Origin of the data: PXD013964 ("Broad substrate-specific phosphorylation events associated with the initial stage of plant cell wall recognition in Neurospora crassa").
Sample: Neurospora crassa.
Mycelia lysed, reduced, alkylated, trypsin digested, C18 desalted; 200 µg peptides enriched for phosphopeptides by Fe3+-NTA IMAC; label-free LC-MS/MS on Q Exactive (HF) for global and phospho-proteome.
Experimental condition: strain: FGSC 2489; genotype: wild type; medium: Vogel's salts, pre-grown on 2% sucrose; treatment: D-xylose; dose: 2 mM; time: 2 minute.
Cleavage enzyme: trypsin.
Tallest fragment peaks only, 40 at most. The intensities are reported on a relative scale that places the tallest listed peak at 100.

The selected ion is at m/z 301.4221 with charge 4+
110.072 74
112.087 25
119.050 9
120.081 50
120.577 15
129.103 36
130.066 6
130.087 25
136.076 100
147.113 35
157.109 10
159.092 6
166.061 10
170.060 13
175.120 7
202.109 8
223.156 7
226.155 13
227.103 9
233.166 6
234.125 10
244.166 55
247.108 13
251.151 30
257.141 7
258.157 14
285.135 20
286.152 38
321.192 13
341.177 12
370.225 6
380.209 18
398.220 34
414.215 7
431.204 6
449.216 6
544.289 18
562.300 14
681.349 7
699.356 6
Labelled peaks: 147.113 -> y1 +K, 244.166 -> y2 +P, 321.192 -> y5(2+) +HFI, 286.152 -> b2 +RE, 449.216 -> b3 +Y, 562.300 -> b4 +L, 699.356 -> b5 +H, 129.103 -> y1-H2O, 130.087 -> y1-NH3, 226.155 -> y2-H2O, 431.204 -> b3-H2O, 544.289 -> b4-H2O, 681.349 -> b5-H2O, 341.177 -> b5-H2O(2+), 258.157 -> a2, 223.156 -> int LH-CO, 251.151 -> int LH, 257.141 -> int HF-CO, 285.135 -> int HF, 398.220 -> int LHF, 414.215 -> int YLH, 110.072 -> immonium H, 112.087 -> immonium R-NH3, 120.081 -> immonium F, 136.076 -> immonium Y
Sequence: REYLHFIPK (0.99)
Modifications: none; Molecular formula: C58H87N15O13; Calculated monoisotopic mass: 1201.6608 Da; Error: -1.2 ppm; Explained intensity: 82%; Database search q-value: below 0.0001; Source protein: 40S ribosomal protein S11 (NCU03102, Q7SFZ2); Measured neutral mass: 1201.659 Da